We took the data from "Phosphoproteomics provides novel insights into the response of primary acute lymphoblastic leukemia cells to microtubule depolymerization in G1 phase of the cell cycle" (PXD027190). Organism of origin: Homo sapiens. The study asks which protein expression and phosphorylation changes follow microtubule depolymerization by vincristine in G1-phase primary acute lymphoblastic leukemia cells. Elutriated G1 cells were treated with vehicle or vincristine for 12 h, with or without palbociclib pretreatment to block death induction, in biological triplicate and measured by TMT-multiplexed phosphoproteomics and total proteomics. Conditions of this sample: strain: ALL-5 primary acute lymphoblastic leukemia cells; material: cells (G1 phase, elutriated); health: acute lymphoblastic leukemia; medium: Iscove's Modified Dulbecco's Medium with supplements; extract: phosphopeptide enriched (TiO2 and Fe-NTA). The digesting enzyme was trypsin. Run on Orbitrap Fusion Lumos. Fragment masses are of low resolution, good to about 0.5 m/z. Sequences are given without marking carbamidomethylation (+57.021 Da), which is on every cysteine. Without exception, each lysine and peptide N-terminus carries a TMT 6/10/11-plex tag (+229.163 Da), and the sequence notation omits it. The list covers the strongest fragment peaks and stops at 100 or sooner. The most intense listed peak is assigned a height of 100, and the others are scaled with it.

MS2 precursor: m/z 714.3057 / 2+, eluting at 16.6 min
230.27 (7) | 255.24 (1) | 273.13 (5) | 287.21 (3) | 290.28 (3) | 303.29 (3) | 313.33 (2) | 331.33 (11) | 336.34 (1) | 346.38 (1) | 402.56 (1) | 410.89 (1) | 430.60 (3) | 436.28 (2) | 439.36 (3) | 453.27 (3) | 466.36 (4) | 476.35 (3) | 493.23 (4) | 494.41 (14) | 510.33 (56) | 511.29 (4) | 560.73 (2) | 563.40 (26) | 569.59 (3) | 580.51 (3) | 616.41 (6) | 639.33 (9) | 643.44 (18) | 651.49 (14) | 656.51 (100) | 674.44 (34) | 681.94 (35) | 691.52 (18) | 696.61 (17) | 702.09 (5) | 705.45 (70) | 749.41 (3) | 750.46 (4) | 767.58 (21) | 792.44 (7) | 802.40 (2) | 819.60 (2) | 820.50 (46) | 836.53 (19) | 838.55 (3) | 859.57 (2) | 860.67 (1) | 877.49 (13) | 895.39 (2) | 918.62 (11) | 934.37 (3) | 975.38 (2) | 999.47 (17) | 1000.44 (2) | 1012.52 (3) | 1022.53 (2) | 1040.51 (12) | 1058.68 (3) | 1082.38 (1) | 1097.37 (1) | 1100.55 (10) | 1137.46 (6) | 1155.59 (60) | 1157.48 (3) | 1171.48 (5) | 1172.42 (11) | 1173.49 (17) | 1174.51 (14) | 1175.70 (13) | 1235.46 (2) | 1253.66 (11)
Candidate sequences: {"TYS(+79.97)QEGYDR": 0.99}
Calculated mass: 1426.5969 Da; Precursor mass error: -0.0 ppm; Share of listed intensity explained: 56%; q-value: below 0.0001; Source protein: Inactive histone-lysine N-methyltransferase 2E (KMT2E, Q8IZD2); Stretches of unproven order: none
Annotated peaks: 290.28 = y2 | 303.29 = a1 | 331.33 = b1 | 453.27 = y3 | 466.36 = a2 | 476.35 = b2-H2O | 493.23 = y4-NH3 | 494.41 = b2 | 510.33 = y4 | 511.29 = y4 M+1 | 563.40 = b3-H3PO4 | 639.33 = y5 | 643.44 = b3-H2O | 691.52 = b4-H3PO4 | 705.45 = p-H2O++ | 749.41 = y6-H2O | 750.46 = y6-NH3 | 767.58 = y6 | 820.50 = b5-H3PO4 | 836.53 = y7-H3PO4 | 877.49 = b6-H3PO4 | 918.62 = b5 | 934.37 = y7 | 999.47 = y8-H3PO4 | 1000.44 = y8-H3PO4 M+1 | 1040.51 = b7-H3PO4 | 1155.59 = b8-H3PO4 | 1253.66 = b8